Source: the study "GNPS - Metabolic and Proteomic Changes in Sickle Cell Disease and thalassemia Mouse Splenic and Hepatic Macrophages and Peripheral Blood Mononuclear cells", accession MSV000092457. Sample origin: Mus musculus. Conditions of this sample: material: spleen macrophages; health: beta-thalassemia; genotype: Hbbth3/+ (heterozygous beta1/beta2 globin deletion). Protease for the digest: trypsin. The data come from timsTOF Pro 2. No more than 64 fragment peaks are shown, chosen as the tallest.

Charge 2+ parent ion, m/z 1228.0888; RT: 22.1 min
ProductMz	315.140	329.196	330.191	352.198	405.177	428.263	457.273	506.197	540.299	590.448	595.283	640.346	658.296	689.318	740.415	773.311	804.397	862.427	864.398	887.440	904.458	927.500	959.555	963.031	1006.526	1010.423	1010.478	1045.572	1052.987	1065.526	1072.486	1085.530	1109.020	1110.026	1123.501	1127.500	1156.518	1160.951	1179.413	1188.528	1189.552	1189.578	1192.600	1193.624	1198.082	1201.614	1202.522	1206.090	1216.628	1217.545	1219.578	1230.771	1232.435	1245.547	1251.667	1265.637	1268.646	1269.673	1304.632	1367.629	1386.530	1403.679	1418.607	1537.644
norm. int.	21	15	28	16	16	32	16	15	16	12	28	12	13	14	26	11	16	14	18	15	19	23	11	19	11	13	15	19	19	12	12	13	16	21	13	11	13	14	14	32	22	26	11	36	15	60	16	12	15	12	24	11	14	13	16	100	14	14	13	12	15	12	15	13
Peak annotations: {"329.196": "y3", "428.263": "y4", "640.346": "y6", "1109.020": "y20^2+", "352.198": "b3", "595.283": "b5", "1219.578": "precursor-17^2+"}
Peptide: THIQDNHDGTYTVAYVPDVPGR
Reliability: fairly high
Molecular formula: C107H159N31O36 | Calculated mass: 2454.1564 Da | Precursor error: +2.7 ppm | Share of listed intensity explained: 12% | Cleavages seen: 6 of 21 | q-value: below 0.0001 | Organism: Mus musculus